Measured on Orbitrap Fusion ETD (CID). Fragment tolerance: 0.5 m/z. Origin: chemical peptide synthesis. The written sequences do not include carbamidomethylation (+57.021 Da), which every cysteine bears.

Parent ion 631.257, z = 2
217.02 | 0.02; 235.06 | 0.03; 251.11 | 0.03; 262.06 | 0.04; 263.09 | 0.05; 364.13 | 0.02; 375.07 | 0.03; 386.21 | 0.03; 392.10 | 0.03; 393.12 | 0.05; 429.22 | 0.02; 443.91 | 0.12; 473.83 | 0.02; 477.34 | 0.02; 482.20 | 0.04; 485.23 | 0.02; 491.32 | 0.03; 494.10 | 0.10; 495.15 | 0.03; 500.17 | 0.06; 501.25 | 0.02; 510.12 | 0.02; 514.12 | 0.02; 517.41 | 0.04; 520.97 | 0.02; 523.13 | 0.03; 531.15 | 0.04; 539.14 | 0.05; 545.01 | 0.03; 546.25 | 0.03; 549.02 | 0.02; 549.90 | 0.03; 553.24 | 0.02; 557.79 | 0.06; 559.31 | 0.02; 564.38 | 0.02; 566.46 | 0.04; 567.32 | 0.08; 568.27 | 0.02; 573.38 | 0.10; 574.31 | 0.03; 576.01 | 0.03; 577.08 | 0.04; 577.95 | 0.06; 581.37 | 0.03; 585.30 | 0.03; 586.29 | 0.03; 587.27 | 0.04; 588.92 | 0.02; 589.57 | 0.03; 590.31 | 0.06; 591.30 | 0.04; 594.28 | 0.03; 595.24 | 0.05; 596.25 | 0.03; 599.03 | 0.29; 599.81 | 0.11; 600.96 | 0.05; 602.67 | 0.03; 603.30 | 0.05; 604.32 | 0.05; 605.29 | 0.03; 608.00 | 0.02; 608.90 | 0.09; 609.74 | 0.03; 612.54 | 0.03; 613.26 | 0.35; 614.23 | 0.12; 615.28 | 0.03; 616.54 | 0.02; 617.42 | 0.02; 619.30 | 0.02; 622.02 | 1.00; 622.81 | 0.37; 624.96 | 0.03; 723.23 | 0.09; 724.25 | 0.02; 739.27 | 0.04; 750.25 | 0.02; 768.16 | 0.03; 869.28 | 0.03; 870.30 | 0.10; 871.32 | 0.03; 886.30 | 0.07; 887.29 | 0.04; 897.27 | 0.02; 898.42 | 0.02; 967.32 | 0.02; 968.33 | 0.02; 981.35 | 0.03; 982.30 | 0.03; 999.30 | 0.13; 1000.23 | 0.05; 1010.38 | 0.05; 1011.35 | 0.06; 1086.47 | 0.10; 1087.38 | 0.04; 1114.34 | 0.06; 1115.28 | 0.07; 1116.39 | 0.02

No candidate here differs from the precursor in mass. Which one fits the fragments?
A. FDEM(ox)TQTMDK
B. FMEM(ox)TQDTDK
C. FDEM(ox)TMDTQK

A
The b and y ion matches total 16 for A, 5 for B and 13 for C.

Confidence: firm
Matched peaks: 235.06 is a2, 262.06 is y2, 263.09 is b2, 364.13 is a3, 392.10 is b3, 393.12 is y3, 494.10 is y4, 495.15 is y4 isotope, 539.14 is b4, 622.02 is precursor-H2O^2, 723.23 is y6, 724.25 is y6 isotope, 750.25 is b6-H2O, 768.16 is b6, 869.28 is b7, 870.30 is y7, 871.32 is y7 isotope, 981.35 is y8-H2O, 999.30 is y8, 1114.34 is y9, 1115.28 is b9, 1116.39 is b9 isotope